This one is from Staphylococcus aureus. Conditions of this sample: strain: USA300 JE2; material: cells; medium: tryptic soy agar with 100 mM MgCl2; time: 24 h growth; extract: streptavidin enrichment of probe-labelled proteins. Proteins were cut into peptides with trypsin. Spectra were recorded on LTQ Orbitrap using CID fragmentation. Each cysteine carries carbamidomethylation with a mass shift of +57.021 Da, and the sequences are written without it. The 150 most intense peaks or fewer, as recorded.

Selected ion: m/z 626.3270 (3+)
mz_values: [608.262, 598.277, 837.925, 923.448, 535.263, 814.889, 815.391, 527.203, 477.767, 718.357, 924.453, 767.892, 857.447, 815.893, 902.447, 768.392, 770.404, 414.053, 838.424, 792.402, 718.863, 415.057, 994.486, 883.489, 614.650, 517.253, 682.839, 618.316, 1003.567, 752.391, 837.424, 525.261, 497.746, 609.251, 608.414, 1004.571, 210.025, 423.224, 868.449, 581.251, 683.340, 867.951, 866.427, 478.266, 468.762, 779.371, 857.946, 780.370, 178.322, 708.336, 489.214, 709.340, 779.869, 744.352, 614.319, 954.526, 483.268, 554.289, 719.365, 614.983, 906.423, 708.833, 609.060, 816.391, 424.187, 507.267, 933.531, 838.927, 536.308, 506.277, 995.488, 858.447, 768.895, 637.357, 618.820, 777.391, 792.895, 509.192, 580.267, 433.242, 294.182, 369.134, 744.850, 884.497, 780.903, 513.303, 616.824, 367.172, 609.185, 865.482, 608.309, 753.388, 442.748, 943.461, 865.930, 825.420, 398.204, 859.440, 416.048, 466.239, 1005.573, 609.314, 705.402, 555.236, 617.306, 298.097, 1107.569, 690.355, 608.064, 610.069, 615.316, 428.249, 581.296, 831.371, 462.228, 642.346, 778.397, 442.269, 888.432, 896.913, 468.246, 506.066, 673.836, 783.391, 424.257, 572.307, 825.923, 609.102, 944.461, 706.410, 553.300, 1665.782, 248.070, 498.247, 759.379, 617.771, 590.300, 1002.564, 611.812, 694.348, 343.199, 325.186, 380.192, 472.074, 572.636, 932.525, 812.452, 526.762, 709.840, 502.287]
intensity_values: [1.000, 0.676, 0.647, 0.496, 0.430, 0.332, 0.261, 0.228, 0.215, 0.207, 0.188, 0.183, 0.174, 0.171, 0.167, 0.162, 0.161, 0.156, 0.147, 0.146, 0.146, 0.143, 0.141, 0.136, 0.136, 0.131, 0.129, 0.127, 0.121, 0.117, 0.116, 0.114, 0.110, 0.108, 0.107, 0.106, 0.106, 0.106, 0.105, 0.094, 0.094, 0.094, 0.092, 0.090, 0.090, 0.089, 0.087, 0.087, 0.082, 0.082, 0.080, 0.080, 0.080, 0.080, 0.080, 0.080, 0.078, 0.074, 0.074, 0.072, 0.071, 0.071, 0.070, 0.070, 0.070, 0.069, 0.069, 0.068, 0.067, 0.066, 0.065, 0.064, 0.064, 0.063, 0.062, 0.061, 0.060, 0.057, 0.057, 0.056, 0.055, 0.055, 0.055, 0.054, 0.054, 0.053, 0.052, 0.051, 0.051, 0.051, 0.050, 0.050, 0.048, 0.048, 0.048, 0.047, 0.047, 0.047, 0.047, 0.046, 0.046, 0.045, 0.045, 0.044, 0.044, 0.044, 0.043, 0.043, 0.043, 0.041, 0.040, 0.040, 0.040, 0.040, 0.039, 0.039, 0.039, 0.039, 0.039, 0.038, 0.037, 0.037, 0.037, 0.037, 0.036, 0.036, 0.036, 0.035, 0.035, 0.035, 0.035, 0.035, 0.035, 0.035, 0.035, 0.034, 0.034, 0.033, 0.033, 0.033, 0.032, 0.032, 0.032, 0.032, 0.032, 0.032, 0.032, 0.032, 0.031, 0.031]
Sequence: AASIVAEQIAGNDTIEFK
Certainty: 99%
PTMs: none | Formula: C82H133N21O29 | Theoretical neutral mass: 1875.9578 Da | Precursor mass error: +0.7 ppm | Intensity explained: 27% | Cleavages seen: 13 of 17 | Protein's organism: Staphylococcus aureus
Fragment matches: 294.182 = y2; 325.186 = b4-18; 343.199 = b4; 423.224 = y3; 424.257 = b5-18; 442.269 = b5; 462.228 = y8^2; 497.746 = y9^2; 498.247 = y9^2 13C; 513.303 = b6; 536.308 = y4; 554.289 = y10^2; 618.316 = y11^2; 618.820 = y11^2 13C; 637.357 = y5; 642.346 = b7; 673.836 = y12-18^2; 682.839 = y12^2; 683.340 = y12^2 13C; 718.357 = y13^2; 718.863 = y13^2 13C; 719.365 = y13^2 13C2; 759.379 = y14-17^2; 767.892 = y14^2; 768.392 = y14^2 13C; 768.895 = y14^2 13C2; 770.404 = b8; 859.440 = y16-17^2; 865.482 = b9-18; 866.427 = y7; 867.951 = y16^2; 868.449 = y16^2 13C; 883.489 = b9; 884.497 = b9 13C; 906.423 = y8-17; 923.448 = y8; 924.453 = y8 13C; 954.526 = b10; 994.486 = y9; 995.488 = y9 13C; 1107.569 = y10